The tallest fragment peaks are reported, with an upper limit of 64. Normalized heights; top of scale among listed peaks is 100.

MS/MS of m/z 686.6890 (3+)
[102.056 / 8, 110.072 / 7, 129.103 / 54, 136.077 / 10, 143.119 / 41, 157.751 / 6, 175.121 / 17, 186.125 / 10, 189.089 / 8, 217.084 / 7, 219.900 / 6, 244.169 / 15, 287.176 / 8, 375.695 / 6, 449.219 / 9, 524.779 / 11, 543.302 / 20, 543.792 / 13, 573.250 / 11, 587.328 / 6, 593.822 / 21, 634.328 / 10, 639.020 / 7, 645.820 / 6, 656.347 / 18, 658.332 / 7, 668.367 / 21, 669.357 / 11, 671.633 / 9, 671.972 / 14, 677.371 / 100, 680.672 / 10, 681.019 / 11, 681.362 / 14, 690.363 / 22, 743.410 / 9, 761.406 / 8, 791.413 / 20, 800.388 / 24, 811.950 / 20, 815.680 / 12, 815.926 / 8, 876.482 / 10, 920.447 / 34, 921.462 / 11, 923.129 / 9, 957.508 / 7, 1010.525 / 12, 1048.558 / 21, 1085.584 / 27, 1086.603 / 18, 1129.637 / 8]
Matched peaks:
175.121: y1
690.363: y6
791.413: y7
920.447: y8
1048.558: y9
524.779: y9^2
743.410: y13^2
811.950: y14^2
957.508: y16^2
573.250: b5
800.388: b7
449.219: b8^2
1010.525: b9
634.328: b11^2
681.019: precursor-17^3
102.056: imm E
110.072: imm H
136.077: imm Y
Leading candidate: GSYQHINPLKETGSENKR
Posterior probability: 0.99
Other contenders: none close
Modified residues: none | Elemental formula: C87H140N28O30 | Calculated mass: 2057.0290 Da | Mass error: +7.8 ppm | Bonds covered: 10 of 17 | Observed mass: 2057.045 Da

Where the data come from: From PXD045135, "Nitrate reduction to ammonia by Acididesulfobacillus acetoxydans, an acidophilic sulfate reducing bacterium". Origin (species): Acididesulfobacillus acetoxydans. Experimental condition: strain: DSM 29876; material: cells; medium: anoxic basal medium with glycerol and yeast extract; time: mid-exponential phase; treatment: sulfate as electron acceptor (20 mM sulfate). Protein digestion was performed with trypsin. MS instrument: Orbitrap Exploris 480 | fragmentation: HCD.